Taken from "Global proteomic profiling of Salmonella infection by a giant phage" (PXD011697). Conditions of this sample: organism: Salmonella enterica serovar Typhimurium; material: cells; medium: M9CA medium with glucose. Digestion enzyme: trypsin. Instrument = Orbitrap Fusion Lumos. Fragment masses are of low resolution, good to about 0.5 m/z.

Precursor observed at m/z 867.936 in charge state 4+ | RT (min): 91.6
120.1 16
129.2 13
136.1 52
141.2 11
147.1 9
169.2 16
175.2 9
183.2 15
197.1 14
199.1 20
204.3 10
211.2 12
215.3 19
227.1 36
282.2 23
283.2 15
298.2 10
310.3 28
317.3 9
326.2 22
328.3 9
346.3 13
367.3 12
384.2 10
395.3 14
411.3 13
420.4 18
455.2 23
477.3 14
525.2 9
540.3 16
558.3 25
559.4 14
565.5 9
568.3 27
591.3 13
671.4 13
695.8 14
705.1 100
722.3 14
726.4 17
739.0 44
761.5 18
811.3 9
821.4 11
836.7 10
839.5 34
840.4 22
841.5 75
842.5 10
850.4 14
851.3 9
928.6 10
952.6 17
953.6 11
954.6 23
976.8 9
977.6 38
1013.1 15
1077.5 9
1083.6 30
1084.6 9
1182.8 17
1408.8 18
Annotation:
147.1	y1 +K
346.3	y3 +QA
477.3	y4 +M
591.3	y5 +N
722.3	y6 +M
821.4	y7 +V
928.6	y16++
169.2	b2 +[+26.0157]-AA
411.3	b4 +NK
558.3	b5 +F
726.4	b7 +PA
839.5	b8 +I
420.4	b8++
952.6	b9 +I
129.2	y1-H2O
540.3	b5-H2O
141.2	a2
328.3	b6++ or y3-H2O
1077.5	y19++ or b21++
120.1	imm F
136.1	imm Y
840.4	b8 isotope
953.6	b9 isotope
Candidate sequences:
1. [+26.0157]-AANKFPAIIYGGSEAPIAIELDHDQVMNMQAK (prob. 85%)
Calculated mass: 3467.7217 Da
Cleavages seen: 13 of 31
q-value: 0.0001